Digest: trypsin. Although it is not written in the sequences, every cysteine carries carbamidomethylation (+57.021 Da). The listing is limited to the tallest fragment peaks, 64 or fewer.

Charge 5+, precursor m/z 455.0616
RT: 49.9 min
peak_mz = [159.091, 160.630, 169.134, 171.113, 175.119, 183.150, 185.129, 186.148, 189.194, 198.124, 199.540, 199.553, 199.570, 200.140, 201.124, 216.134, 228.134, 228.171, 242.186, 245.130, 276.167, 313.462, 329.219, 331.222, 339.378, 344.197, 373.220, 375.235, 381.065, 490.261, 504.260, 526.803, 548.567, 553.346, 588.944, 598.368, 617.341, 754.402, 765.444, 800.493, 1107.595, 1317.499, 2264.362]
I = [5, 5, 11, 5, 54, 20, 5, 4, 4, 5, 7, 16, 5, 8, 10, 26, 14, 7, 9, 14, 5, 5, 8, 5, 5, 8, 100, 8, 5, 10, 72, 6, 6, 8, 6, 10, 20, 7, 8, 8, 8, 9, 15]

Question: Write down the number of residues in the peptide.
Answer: 19 amino acid residues.

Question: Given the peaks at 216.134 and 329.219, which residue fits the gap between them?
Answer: The difference is 113.085, which corresponds to leucine or isoleucine (L/I), residue mass 113.084.

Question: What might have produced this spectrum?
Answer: SKIKPFVKVVNYNHLMPTR - 0.99

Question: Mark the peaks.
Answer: 373.22 y3, 504.26 y4, 175.12 y1, 216.13 b2, 617.34 y5, 245.13 PF internal, 242.19 KI internal, 329.22 b3, 344.20 PFV internal, 228.17 VK internal, 754.40 y6, 276.17 y2, 198.12 b2-H2O

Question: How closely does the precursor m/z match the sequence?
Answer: Theoretical m/z = 455.0617, thus error = -0.2 ppm.